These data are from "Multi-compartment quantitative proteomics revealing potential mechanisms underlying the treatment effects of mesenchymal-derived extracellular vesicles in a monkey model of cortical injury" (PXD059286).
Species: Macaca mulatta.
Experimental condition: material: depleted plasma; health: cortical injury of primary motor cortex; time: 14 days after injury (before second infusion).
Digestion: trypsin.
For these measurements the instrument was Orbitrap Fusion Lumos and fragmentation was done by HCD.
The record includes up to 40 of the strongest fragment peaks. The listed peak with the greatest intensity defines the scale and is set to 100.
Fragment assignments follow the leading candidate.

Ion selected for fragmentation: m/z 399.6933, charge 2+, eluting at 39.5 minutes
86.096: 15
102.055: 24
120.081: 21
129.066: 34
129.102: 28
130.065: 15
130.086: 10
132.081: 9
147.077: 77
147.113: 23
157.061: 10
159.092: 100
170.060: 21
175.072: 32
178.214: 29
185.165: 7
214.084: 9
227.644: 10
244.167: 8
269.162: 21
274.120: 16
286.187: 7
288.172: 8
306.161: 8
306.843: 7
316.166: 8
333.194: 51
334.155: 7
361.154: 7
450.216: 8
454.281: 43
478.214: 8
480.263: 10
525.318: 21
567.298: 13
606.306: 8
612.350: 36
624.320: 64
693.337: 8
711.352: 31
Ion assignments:
y1 +K 147.113
y2 +W 333.194
y3 +F 480.263
y4 +S 567.298
y5 +G 624.320
y6 +S 711.352
b2 +SS 175.072
y1-H2O 129.102
y1-NH3 130.086
y2-NH3 316.166
y5-H2O 606.306
y6-H2O 693.337
b2-H2O 157.061
b3-H2O 214.084
a2 147.077
int(FW-CO) 306.161
int(FW) 334.155
int(GSFW) 478.214
immonium F 120.081
immonium W 159.092
Proposed sequence: SSGSFWK, probability 0.99
Modifications: none
Precursor error: +1.6 ppm
Bond coverage: 6 of 6
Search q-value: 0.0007
Precursor neutral mass: 797.372 Da
Residues whose order the peaks leave open: none